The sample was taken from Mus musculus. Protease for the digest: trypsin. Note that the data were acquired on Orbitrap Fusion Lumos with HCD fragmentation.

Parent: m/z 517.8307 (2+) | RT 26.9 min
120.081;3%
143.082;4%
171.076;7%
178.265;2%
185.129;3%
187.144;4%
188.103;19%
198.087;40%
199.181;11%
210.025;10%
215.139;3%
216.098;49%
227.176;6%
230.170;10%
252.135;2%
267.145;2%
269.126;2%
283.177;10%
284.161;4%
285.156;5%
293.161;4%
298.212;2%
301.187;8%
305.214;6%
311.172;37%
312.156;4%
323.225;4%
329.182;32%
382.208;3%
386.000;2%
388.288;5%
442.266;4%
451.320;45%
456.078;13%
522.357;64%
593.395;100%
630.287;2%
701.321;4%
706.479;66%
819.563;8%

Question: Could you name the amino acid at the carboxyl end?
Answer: Lysine, symbol K.

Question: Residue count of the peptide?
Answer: Residue count: 7.

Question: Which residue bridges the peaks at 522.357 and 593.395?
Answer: Measured gap 71.038 versus residue mass 71.037: a match to alanine (A).

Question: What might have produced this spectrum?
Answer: NTIIAAK(tmtpro)
Confidence: 95%
Runners-up: none in contention

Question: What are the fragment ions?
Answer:
| m/z | ion |
|---|---|
| 143.082 | int AA |
| 185.129 | int IA |
| 187.144 | int TI-CO |
| 188.103 | a2 |
| 198.087 | b2-H2O |
| 199.181 | int II-CO |
| 215.139 | int TI |
| 216.098 | b2 |
| 227.176 | int II |
| 298.212 | int IIA |
| 301.187 | a3 |
| 305.214 | whole tag |
| 311.172 | b3-H2O |
| 312.156 | b3-NH3 |
| 329.182 | b3 |
| 442.266 | b4 |
| 451.320 | y1 |
| 522.357 | y2 |
| 593.395 | y3 |
| 706.479 | y4 |
| 819.563 | y5 |